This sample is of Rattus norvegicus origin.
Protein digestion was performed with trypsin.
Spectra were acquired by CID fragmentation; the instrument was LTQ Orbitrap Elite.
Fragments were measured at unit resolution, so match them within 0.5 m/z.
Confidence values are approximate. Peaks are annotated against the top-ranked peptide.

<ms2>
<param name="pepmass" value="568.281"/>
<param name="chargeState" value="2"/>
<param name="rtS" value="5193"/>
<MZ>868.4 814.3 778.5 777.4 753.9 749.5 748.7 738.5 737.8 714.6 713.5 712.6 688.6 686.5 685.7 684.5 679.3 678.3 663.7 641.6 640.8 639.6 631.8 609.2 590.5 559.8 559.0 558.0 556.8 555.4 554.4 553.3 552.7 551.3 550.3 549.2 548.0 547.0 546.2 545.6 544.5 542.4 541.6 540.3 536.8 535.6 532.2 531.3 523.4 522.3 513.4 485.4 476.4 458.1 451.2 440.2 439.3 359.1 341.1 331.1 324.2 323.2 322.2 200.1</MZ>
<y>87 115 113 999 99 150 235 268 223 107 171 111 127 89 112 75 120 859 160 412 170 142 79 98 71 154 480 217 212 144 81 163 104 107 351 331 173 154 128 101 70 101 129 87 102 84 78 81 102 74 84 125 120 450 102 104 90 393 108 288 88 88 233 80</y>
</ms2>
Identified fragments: 322.2 = y2 +FR; 451.2 = y3 +E; 678.3 = y5 +LN; 777.4 = y6 +V; 359.1 = b2 +D[Carbamidomethyl]W; 458.1 = b3 +V; 814.3 = b6 +LNE; 341.1 = b2-H2O; 440.2 = b3-H2O; 553.3 = b4-H2O; 331.1 = a2; 559.0 = p-H2O++; 679.3 = y5 13C; 778.5 = y6 13C
Match: D[Carbamidomethyl]WVLNEFR, 15%; else [Carbamidomethyl]-DWVLNEFR, 10%